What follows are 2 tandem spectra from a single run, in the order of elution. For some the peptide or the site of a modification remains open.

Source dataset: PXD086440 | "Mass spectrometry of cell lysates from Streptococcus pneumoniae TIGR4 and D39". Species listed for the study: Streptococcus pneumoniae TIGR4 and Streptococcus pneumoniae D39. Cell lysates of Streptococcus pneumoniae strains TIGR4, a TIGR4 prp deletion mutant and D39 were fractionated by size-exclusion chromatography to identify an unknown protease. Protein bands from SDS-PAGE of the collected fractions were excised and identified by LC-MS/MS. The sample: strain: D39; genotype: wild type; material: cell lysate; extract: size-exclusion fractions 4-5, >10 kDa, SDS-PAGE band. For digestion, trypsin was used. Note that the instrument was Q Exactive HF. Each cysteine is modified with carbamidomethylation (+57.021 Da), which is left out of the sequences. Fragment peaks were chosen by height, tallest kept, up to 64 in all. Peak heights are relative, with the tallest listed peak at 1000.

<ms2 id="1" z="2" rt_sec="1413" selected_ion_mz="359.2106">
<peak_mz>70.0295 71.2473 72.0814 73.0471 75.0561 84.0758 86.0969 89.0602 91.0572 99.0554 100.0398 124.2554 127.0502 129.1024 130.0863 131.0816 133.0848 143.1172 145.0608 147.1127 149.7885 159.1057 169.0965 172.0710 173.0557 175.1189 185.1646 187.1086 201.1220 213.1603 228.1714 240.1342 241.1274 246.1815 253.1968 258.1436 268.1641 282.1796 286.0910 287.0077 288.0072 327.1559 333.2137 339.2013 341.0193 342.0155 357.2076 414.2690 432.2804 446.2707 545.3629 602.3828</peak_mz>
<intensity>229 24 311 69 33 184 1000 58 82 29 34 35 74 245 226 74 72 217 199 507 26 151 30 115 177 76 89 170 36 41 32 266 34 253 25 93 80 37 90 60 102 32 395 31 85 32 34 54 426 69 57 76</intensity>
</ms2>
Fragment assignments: no ion series assigned
Ranked matches: none found

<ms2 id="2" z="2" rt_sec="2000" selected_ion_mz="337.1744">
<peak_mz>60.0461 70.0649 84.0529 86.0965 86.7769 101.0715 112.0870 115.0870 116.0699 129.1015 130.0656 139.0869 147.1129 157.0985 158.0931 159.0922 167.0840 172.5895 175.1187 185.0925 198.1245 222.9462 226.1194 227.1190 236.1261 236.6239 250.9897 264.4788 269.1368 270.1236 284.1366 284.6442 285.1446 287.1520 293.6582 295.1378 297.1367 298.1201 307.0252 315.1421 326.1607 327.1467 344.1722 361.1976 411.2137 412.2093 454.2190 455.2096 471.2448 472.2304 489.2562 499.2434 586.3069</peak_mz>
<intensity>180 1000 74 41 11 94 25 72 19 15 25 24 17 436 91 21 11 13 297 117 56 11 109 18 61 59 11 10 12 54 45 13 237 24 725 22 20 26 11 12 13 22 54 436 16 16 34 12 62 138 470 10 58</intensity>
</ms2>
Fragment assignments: no ion series assigned
Ranked matches: no reliable match